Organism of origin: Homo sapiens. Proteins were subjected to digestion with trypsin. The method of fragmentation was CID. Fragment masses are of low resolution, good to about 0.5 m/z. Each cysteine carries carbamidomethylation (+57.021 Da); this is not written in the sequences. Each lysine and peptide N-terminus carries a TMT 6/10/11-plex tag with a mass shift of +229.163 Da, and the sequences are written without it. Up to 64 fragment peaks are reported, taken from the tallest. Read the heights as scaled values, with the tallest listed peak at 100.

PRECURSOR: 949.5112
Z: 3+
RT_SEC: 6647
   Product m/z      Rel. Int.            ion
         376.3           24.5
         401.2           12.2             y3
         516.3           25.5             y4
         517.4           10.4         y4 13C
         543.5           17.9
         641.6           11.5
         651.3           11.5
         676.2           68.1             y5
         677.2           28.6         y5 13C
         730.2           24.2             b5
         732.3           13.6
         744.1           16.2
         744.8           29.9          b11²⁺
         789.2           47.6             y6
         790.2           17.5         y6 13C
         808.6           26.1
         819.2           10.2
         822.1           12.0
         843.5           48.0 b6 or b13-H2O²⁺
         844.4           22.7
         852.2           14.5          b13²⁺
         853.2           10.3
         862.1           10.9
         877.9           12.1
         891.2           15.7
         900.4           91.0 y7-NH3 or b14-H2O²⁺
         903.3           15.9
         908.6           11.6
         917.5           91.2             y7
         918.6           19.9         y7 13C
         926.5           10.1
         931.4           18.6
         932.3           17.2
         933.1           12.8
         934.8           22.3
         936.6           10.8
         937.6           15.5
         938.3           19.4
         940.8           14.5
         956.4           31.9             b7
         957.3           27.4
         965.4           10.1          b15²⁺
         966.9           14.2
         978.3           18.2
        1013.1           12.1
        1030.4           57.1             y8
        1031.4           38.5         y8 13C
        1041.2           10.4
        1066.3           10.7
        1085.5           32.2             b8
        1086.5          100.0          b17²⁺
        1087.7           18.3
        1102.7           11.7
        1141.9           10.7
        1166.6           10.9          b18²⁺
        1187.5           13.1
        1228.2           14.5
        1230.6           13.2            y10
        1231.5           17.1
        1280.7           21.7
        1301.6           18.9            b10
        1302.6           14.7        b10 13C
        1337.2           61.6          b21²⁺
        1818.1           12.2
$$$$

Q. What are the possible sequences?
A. ATSQLLLETDWESILQICDLIR (confident)

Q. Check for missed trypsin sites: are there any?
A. None.

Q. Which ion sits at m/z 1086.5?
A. The ion at m/z 1086.5 is b17²⁺, corresponding to the first 17 residues (ATSQLLLETDWESILQI), charge 2+.

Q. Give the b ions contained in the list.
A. b5, b7, b8, b10, b11, b13, b15, b17, b18 and b21.